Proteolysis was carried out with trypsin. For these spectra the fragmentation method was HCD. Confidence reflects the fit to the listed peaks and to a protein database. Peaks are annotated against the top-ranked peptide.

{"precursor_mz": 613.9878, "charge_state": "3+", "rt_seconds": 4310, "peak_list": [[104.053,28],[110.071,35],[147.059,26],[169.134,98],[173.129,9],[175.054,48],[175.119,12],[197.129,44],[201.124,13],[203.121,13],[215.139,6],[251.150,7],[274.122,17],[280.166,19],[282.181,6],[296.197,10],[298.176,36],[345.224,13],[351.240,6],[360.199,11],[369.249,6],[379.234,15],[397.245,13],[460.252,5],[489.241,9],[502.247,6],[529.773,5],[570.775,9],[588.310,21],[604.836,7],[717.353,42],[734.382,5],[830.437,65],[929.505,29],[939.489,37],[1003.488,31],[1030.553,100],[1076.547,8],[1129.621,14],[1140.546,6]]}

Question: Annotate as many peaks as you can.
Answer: 175.119 = y1 +R; 345.224 = y3 +GL; 460.252 = y4 +D; 1003.488 = y9; 502.247 = y9++; 1140.546 = y10 +H; 570.775 = y10++; 734.382 = y13++ +TLI; 175.054 = b1 +(carb)-M; 274.122 = b2 +V; 939.489 = y9-CH4SO; 1076.547 = y10-CH4SO; 147.059 = a1; 282.181 = internal-PIA; 104.053 = imm M; 110.071 = imm H

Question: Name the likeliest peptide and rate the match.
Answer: (carb)-MVVTLIHPIAM(ox)DDGLR, 90%